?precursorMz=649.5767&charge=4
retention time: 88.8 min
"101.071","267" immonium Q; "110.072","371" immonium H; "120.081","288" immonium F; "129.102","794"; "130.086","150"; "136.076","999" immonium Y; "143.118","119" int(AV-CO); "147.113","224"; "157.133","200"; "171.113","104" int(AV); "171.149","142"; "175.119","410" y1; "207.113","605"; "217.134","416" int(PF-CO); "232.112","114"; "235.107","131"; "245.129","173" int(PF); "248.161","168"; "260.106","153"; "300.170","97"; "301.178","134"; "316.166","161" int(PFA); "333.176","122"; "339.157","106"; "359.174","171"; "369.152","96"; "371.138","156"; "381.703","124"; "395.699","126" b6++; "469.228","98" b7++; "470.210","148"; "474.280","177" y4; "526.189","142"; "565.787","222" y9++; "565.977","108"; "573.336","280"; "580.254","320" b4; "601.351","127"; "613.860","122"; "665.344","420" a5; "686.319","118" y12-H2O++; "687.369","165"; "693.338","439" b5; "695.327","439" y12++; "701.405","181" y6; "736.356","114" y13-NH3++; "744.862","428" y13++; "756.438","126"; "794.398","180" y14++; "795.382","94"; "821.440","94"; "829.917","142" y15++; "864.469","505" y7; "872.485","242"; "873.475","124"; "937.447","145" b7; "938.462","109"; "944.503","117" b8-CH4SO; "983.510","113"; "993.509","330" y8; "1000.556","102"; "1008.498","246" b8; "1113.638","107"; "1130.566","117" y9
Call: FREM(+15.99)IPFAVVGSDHEYQVNGKR (very strong)
Modifications: oxidation on M4 | Calculated monoisotopic mass: 2594.2700 Da | Mass error: +3.0 ppm | Backbone bonds with an ion: 13 of 21 | Taxon: Homo sapiens | Measured neutral mass: 2594.278 Da | Stretches of unproven order: F1-M4, G11-D13, Q17-V18, N19-K21

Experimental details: The sample is from Homo sapiens. The sample was digested using trypsin. Precursors were fragmented using HCD.